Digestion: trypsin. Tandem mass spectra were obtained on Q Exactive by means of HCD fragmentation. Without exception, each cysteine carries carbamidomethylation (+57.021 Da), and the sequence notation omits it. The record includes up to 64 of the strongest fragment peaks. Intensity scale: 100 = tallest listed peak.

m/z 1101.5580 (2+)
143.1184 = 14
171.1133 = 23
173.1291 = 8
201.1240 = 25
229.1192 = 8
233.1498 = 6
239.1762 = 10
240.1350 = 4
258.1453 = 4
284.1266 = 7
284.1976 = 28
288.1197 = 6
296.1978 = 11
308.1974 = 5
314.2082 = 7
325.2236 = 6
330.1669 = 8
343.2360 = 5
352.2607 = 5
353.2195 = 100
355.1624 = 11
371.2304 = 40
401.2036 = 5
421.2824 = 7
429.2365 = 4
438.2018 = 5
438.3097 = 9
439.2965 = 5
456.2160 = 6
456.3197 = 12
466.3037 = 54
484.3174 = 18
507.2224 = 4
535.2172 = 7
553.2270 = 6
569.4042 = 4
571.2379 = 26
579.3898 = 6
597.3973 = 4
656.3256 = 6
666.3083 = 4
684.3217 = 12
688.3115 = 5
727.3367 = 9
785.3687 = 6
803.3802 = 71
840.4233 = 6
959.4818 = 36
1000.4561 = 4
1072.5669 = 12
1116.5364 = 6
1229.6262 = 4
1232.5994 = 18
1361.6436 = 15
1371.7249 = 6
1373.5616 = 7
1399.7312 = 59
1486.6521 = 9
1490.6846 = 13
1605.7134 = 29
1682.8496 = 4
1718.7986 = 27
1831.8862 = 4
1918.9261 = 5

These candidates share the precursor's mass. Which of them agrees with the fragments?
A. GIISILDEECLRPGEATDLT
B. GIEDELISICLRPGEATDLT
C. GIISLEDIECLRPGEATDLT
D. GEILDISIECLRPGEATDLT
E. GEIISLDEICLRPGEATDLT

(A)

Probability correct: 0.99
Ions assigned: 233.1498 [y2]; 803.3802 [y8]; 959.4818 [y9]; 1072.5669 [y10]; 1232.5994 [y11]; 1361.6436 [y12]; 1490.6846 [y13]; 1605.7134 [y14]; 1718.7986 [y15]; 1831.8862 [y16]; 1918.9261 [y17]; 171.1133 [b2]; 284.1976 [b3]; 371.2304 [b4]; 484.3174 [b5]; 597.3973 [b6]; 1399.7312 [b12]; 1682.8496 [b15]; 330.1669 [y3-H2O]; 688.3115 [y7-H2O]; 785.3687 [y8-H2O]; 353.2195 [b4-H2O]; 466.3037 [b5-H2O]; 579.3898 [b6-H2O]; 143.1184 [a2]; 343.2360 [a4]; 456.3197 [a5]; 569.4042 [a6]; 173.1291 [int IS-CO]; 201.1240 [int IS]; 229.1192 [int LD]; 284.1266 [int PGE]; 288.1197 [int ATD]; 296.1978 [int IIS-H2O]; 314.2082 [int IIS]; 355.1624 [int PGEA]; 401.2036 [int ATDL]; 429.2365 [int SILD]; 571.2379 [int PGEATD]